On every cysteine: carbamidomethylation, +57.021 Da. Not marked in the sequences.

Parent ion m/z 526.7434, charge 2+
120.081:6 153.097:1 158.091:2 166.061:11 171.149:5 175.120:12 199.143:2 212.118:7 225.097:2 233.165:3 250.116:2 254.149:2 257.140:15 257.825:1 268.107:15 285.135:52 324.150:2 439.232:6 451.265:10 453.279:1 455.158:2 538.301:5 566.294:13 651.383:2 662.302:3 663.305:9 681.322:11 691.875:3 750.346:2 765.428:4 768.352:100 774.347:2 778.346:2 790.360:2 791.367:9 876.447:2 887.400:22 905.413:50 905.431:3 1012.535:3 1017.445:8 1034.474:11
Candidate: FHSDDYIR
How sure: 99%
Also possible: none
Modifications: none | Chemical formula: C47H65N13O15 | Theoretical neutral mass: 1051.4723 Da | Precursor error: -0.1 ppm | Bond coverage: 6 of 7 | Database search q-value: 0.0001 | Precursor neutral mass: 1051.472 Da | Stretches of unproven order: Y6-I7
Marked peaks: y1 = 175.12 | y3 = 451.27 | y4 = 566.29 | y5 = 681.32 | y6 = 768.35 | y7 = 905.41 | b2 = 285.14 | y1-NH3 = 158.09 | y5-H2O = 663.31 | y6-H2O = 750.35 | y7-H2O = 887.40 | a2 = 257.14 | int(HS) = 225.10 | imm. F = 120.08

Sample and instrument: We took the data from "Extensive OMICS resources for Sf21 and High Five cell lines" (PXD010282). The study covers Spodoptera frugiperda and Trichoplusia ni. Protease used: trypsin. Where isotope peaks gave a fragment's charge, it was converted to its singly charged m/z.